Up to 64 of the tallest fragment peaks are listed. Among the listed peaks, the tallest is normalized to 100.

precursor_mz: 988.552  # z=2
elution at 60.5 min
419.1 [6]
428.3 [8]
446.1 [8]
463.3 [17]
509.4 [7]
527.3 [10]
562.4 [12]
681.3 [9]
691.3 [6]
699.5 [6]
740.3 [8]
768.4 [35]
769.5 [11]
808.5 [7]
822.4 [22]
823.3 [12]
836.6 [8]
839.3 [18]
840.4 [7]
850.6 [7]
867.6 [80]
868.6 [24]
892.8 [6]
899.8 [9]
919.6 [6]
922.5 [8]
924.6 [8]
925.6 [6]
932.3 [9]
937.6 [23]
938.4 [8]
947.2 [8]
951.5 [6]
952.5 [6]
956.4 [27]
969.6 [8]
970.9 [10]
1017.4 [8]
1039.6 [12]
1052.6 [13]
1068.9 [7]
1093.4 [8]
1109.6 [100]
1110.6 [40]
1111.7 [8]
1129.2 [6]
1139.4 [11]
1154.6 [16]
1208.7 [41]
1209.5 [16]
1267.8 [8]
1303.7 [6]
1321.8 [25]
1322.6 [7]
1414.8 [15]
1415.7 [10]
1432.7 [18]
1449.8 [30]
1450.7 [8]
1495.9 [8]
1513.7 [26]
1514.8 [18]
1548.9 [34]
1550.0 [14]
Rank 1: IGEKVQLVGDDLFVTNTK - 0.99
PTMs: none; Elemental formula: C88H146N22O29; Calculated monoisotopic mass: 1975.0626 Da; Explained intensity: 78%; Cleavages seen: 12 of 17; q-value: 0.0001; Observed mass: 1975.089 Da
Fragment matches: y4 463.3 | y5 562.4 | y7 822.4 | y8 937.6 | y9 1052.6 | y10 1109.6 | y11 1208.7 | y12 1321.8 | y13 1449.8 | y14 1548.9 | y17^2 932.3 | b4 428.3 | b5 527.3 | b7 768.4 | b8 867.6 | b9 924.6 | b10 1039.6 | b11 1154.6 | b12 1267.8 | b13 1414.8 | b14 1513.7 | y6-H2O 691.3 | y8-H2O 919.6 | y12-H2O 1303.7 | y13-NH3 1432.7 | b5-H2O 509.4 | b8-NH3 850.6 | b14-H2O 1495.9 | b7 iso1 769.5 | y7 iso1 823.3 | b8 iso1 868.6 | b9 iso1 925.6 | y10 iso1 1110.6 | y11 iso1 1209.5 | y12 iso1 1322.6 | b13 iso1 1415.7 | y13 iso1 1450.7 | b14 iso1 1514.8 | y14 iso1 1550.0

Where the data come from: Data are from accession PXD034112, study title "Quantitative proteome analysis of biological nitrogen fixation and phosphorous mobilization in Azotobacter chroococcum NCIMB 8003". Conditions of this sample: organism: Azotobacter chroococcum; strain: NCIMB 8003; material: cells. Peptides were produced with trypsin as the protease. Recorded with CID fragmentation (instrument: Orbitrap Fusion). Expect fragment mass errors of up to 0.5 m/z.